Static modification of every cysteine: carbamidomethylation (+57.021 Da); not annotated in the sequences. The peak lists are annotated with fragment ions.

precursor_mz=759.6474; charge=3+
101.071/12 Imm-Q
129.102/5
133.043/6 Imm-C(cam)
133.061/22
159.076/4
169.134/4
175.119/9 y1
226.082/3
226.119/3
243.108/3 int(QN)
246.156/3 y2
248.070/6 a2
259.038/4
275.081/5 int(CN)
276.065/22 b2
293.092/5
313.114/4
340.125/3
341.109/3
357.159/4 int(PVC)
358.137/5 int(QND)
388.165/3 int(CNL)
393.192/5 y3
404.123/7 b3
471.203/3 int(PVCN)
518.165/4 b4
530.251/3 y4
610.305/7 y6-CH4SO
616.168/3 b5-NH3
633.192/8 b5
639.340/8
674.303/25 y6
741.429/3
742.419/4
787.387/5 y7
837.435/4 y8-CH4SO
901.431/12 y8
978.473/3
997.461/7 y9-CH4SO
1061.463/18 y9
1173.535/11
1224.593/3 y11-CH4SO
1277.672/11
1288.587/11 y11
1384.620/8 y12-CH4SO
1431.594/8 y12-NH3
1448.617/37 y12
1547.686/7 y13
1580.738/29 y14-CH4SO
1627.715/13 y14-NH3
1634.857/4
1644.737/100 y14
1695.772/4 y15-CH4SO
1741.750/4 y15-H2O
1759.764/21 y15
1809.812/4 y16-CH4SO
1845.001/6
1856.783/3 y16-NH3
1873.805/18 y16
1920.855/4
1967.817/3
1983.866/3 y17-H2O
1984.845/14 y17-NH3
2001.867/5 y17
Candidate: DCQNDPVCNLCNISGHM(+15.99)AR
Confidence: 0.99
Modified residues: oxidation on M17 | Formula: C87H141N31O33S4 | Monoisotopic mass: 2275.9191 Da | Cleavages seen: 15 of 18 | Order not shown by the fragments: D1-C2, N9-L10, S14-G15

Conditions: Species sampled: Nicotiana benthamiana. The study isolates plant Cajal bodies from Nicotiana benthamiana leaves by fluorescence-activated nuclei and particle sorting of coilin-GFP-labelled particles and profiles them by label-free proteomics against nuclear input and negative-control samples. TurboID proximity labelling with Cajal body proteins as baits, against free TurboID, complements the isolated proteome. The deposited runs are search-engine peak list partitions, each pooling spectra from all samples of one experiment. Recorded for this sample: material: leaf nuclear fractions and isolated Cajal bodies; extract: fluorescence-activated sorted nuclei and particles, crosslink reversed; method: label-free, Orbitrap Exploris 480, top20 HCD; pooled peak list. The enzyme used for digestion was trypsin. These are deconvoluted peaks, so an ion of higher charge, the precursor included, can appear at its 1+ m/z.